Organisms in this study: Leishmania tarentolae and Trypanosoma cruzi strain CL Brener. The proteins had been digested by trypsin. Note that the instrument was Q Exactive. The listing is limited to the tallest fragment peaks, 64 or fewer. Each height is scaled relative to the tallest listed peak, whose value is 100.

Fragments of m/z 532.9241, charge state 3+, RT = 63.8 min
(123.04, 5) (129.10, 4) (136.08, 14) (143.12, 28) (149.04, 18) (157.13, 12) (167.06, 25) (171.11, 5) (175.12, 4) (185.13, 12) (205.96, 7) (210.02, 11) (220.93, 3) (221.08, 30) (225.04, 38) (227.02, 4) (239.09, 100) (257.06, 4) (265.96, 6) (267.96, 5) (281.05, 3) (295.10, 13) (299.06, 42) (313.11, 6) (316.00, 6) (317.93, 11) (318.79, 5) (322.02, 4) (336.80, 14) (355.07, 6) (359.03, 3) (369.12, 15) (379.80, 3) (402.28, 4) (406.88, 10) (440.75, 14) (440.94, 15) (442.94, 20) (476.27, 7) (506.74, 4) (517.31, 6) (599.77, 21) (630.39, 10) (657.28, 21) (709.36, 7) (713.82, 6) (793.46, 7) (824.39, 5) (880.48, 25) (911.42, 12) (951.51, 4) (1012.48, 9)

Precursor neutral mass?
That works out to 1595.750 Da: (m/z − 1.00728) × 3.

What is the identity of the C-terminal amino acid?
Lysine, symbol K.

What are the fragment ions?
ion	m/z
a_2	143.12
y_11^2+	657.28
y_10^2+	599.77
Y immonium	136.08
y_7	911.42
y_8	1012.48
y_5	709.36
y_12^2+	713.82
b_2	171.11
y_6	824.39
y_8^2+	506.74
y_1-H2O	129.10

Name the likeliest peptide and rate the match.
GLIDGETSDYNREK [confident]

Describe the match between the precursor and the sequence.
Compared with the calculated m/z (532.9215), the error amounts to +4.8 ppm.

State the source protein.
Chaperonin HSP60, mitochondrial (HSP60, Q95046, Trypanosoma cruzi), residues 361 to 374; number of other genes with the same peptide: 16.

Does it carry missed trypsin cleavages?
Uncut after R12; total 1.

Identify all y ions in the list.
y5, y6, y7, y8, y10, y11 and y12.